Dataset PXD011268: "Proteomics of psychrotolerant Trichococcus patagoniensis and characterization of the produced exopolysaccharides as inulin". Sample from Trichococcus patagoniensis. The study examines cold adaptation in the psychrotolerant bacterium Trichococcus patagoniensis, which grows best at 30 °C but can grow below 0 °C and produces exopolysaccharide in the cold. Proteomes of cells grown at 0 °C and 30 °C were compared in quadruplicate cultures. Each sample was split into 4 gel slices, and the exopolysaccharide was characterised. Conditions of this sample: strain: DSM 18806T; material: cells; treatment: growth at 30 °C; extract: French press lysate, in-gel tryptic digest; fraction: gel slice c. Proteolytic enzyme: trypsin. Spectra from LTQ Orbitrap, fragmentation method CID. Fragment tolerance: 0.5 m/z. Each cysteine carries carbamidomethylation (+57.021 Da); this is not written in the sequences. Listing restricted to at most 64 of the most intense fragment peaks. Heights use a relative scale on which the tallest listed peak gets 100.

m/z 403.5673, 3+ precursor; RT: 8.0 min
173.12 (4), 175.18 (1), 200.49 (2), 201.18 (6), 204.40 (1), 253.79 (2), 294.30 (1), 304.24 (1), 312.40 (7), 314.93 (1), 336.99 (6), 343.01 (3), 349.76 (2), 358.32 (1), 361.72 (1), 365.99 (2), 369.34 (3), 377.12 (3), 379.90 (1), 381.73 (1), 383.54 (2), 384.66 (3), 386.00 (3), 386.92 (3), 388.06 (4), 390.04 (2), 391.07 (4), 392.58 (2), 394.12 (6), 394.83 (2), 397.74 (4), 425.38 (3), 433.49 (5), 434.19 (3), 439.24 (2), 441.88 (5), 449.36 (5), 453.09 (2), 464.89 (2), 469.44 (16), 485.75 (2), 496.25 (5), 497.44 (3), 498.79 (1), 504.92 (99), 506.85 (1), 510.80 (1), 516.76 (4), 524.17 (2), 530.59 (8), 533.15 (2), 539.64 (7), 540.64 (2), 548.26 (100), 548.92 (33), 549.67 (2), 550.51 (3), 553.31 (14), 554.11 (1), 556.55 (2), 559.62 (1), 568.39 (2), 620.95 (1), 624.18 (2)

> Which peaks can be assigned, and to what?
- 312.40: y2 +HR
- 425.38: y3 +I
- 469.44: y8++
- 504.92: y9++ +A
- 548.26: y10++ +S
- 201.18: b2 +IS

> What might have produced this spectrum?
#1 ISAANKQAIHR (99%)

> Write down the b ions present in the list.
b2.

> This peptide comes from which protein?
Sugar-phosphatase (C8U37_12617, A0A2T5IAF7), residues 20 to 30.

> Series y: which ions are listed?
y2, y3, y8, y9 and y10.